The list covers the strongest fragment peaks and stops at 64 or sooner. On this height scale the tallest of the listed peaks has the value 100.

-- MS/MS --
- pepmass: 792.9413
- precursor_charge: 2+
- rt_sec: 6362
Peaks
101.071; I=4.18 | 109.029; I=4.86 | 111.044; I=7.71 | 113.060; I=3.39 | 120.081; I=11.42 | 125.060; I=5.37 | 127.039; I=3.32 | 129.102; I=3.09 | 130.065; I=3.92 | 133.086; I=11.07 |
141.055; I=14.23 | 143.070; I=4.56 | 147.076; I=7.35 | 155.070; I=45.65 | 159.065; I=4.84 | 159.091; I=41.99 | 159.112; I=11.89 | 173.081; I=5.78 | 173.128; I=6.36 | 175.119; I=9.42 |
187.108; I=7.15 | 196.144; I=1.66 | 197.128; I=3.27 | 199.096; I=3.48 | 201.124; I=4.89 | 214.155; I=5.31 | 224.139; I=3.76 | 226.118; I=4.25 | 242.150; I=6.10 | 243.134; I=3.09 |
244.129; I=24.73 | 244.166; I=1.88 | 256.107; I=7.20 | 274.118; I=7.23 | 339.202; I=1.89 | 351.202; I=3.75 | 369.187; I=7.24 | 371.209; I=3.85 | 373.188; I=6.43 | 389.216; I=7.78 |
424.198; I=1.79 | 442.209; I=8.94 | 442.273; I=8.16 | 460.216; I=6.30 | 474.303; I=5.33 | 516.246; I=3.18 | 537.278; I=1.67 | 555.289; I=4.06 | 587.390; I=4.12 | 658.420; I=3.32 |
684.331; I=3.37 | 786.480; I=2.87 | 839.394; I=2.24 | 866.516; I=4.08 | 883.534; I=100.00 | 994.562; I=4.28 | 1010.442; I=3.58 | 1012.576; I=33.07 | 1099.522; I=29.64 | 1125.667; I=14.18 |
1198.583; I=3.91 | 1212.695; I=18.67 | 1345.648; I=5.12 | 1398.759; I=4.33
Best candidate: SVWSLEPQALSVLR
P(correct): 0.99
Monoisotopic mass: 1583.8671 Da
Mass error: +0.6 ppm
Matched intensity: 57%
Bond coverage: 10 of 13
Protein match: Glycerol kinase 2 (GK2, Q14410)
Location: 470-483
Taxon: Homo sapiens
Neutral mass: 1583.868 Da
Ions assigned:
  175.119 y1+
  474.303 y4+
  587.390 y5+
  658.420 y6+
  786.480 y7+
  883.534 y8+
  442.273 y8++
  1012.576 y9+
  1125.667 y10+
  1212.695 y11+
  1398.759 y12+
  187.108 b2+
  373.188 b3+
  460.216 b4+
  866.516 y8-NH3+
  994.562 y9-H2O+
  442.209 b4-H2O+
  555.289 b5-H2O+
  684.331 b6-H2O+
  159.112 a2+
  173.128 internal-SL-CO
  201.124 internal-SL
  226.118 internal-PQ
  243.134 internal-LE
  256.107 internal-WS-H2O
  274.118 internal-WS
  516.246 internal-WSLE
  101.071 Q immonium
  159.091 W immonium

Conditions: The biological source of the sample is Homo sapiens. Conditions of this sample: material: ejaculated spermatozoa. The method of fragmentation was HCD.